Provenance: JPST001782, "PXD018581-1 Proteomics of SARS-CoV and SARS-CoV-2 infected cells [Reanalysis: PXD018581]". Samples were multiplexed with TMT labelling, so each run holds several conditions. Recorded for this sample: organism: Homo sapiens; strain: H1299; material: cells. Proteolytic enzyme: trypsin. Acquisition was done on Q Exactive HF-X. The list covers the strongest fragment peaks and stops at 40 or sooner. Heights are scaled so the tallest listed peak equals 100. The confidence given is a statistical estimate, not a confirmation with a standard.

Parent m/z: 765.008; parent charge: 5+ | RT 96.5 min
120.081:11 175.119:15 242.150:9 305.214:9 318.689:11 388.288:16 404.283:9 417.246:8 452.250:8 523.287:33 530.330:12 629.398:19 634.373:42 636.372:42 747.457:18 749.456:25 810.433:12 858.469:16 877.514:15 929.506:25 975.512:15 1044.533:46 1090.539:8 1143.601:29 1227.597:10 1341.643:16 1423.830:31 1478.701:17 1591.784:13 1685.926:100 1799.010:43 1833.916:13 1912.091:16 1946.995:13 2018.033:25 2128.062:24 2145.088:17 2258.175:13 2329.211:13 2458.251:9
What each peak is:
- 175.119: y1 +R
- 975.512: y8
- 1090.539: y9 +D
- 1227.597: y10 +H
- 1341.643: y11 +N
- 1478.701: y12 +H
- 1591.784: y13 +L
- 1833.916: y15 +IE
- 1946.995: y16 +L
- 2018.033: y17 +A
- 452.250: b1 +(tmtpro)-M(ox)
- 523.287: b2 +A
- 636.372: b3 +L
- 749.456: b4 +I
- 877.514: b5 +Q
- 305.214: intact tag
Proposed sequence: (tmtpro)-M(ox)ALIQLGSVEEAIQALIELHNHDLGENHHLR
Certainty: 99%
Chemical formula: C160[13C]7H271N47[15N]2O51S; Calculated monoisotopic mass: 3820.0015 Da; Backbone bonds with an ion: 15 of 30; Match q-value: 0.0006; Neutral mass: 3820.004 Da